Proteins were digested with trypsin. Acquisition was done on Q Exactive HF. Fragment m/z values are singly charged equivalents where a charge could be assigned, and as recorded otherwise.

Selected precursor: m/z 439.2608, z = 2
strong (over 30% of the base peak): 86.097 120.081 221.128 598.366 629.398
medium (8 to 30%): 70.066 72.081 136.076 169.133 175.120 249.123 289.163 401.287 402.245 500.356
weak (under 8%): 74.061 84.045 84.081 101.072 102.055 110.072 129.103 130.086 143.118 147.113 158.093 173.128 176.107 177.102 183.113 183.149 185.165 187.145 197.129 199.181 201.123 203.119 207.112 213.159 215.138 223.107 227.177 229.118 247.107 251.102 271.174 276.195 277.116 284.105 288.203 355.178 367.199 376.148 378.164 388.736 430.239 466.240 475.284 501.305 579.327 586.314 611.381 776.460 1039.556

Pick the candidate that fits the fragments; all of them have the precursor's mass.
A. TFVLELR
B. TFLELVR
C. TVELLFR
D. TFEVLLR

TFEVLLR, choice D.

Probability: 0.99
Fragment matches: {"221.128": "a2", "629.398": "y5", "86.097": "imm(L/I)", "120.081": "imm(F)", "249.123": "b2", "500.356": "y4", "72.081": "imm(V)", "175.120": "y1", "401.287": "y3", "74.061": "a1", "201.123": "internal-EV-CO", "277.116": "internal-FE", "84.045": "imm(E-H2O)", "288.203": "y2", "229.118": "internal-EV", "271.174": "y2-NH3", "378.164": "b3", "776.460": "y6", "611.381": "y5-H2O", "102.055": "imm(E)", "185.165": "internal-VL-CO", "158.093": "y1-NH3", "388.736": "y6^2", "199.181": "internal-LL-CO", "227.177": "internal-LL", "213.159": "internal-VL"}